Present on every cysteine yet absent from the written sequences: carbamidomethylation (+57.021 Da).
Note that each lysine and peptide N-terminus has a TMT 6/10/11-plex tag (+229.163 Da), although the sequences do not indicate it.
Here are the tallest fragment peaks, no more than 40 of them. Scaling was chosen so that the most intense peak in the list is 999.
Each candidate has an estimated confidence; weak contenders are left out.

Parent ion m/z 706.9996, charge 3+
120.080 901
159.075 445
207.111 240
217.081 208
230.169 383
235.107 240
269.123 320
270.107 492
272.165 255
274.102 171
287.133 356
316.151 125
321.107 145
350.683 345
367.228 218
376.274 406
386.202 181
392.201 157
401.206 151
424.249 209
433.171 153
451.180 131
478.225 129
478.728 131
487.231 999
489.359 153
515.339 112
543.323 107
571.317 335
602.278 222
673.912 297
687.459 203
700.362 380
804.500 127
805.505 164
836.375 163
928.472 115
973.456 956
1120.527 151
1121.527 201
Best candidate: HGFETGDFVSFSEVQGM[Oxidation]
How sure: outside chance, 30%
Also possible: none found
Observed mass: 2117.977 Da
Marked peaks: 487.23 = b7²⁺, 973.46 = b7, 120.08 = immonium F, 159.08 = y2-CH4SO, 230.17 = whole tag, 700.36 = b4, 287.13 = y3-CH4SO, 350.68 = b4²⁺, 571.32 = b3, 235.11 = int(SF), 207.11 = int(SF-CO), 602.28 = y6-CH4SO, 367.23 = b1, 424.25 = b2, 217.08 = int(SE), 1121.53 = b8 iso1, 386.20 = y4-CH4SO, 274.10 = int(TGD), 836.38 = y8-CH4SO, 392.20 = b5-H2O²⁺, 433.17 = y4-NH3, 1120.53 = b8, 401.21 = b5²⁺, 451.18 = int(SFSE), 478.73 = b7-H2O²⁺ iso1, 478.23 = b7-H2O²⁺, 316.15 = int(SEV), 543.32 = a3

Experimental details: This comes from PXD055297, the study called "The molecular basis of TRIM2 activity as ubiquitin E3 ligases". Organisms in this study: Homo sapiens and Mus musculus. Digestion of the proteins employed trypsin. Fragmentation used: HCD.